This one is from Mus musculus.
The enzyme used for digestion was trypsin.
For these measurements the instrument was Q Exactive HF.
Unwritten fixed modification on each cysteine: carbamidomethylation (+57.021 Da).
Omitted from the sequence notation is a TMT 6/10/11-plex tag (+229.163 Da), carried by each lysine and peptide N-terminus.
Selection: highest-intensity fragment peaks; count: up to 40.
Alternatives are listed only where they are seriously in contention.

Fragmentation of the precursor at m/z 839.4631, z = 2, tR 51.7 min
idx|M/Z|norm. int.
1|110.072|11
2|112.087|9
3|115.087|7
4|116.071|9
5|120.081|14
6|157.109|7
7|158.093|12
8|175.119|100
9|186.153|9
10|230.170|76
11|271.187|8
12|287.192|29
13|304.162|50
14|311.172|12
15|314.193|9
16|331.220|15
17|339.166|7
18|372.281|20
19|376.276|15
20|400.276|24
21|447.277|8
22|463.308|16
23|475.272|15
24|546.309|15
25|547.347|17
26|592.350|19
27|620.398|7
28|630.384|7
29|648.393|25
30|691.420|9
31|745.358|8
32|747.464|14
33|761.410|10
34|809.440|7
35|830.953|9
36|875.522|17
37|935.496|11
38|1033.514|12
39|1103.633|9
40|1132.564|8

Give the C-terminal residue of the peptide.
R, arginine.

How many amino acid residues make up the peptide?
12 residues in total.

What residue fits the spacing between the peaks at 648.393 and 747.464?
The gap is 99.071, which matches valine (V), residue mass 99.068.

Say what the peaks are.
y1 +R (175.119), y2 +R (331.220), b1 +G (287.192), b2 +I (400.276), b3 +F (547.347), b4 +T (648.393), b5 +V (747.464), b6 +Q (875.522), b8 +ID (1103.633), y1-H2O (157.109), y1-NH3 (158.093), y2-NH3 (314.193), b4-H2O (630.384), a2 (372.281), a4 (620.398), precursor-NH3++ (830.953), imm(R-NH3) (112.087), imm(F) (120.081), tag ion (230.170)

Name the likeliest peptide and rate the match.
1. GIFTVQIDEDRR (0.99)

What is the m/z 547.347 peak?
The identity of the m/z 547.347 peak is b3: the first 3 residues (GIF), charge 1+.

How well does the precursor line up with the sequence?
Calc. m/z 839.4597, error +4.0 ppm.